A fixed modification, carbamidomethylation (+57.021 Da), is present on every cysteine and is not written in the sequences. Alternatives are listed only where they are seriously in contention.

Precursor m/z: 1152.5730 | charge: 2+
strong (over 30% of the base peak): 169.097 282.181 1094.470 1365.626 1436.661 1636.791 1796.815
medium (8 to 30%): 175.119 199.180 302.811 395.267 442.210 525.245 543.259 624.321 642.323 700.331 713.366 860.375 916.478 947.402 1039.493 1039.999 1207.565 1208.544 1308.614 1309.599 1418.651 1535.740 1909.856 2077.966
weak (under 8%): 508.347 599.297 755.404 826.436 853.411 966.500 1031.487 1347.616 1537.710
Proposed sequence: LLPALCTVAGTIFSCTNYFR (0.90)
PTMs: only the fixed ones; Theoretical neutral mass: 2303.1442 Da; Precursor mass error: -5.6 ppm; Protein's organism: Mus musculus; Order not fixed by the main ion series: P3-A4, N17-F19
What each peak is: 175.119 = y1 | 599.297 = y4 | 700.331 = y5 | 860.375 = y6 | 947.402 = y7 | 1094.470 = y8 | 1207.565 = y9 | 1308.614 = y10 | 1365.626 = y11 | 1436.661 = y12 | 1535.740 = y13 | 1636.791 = y14 | 1796.815 = y15 | 1909.856 = y16 | 2077.966 = y18 | 1039.493 = y18 2+ | 395.267 = b4 | 508.347 = b5 | 1347.616 = y11-H2O | 1418.651 = y12-H2O | 199.180 = a2 | 169.097 = int PA | 282.181 = int LPA | 442.210 = int PALC | 543.259 = int PALCT | 1039.999 = y18 2+ 13C

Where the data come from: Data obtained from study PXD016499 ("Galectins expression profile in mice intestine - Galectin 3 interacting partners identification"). Species sampled: Mus musculus. Proteolytic enzyme: trypsin. These are HCD spectra.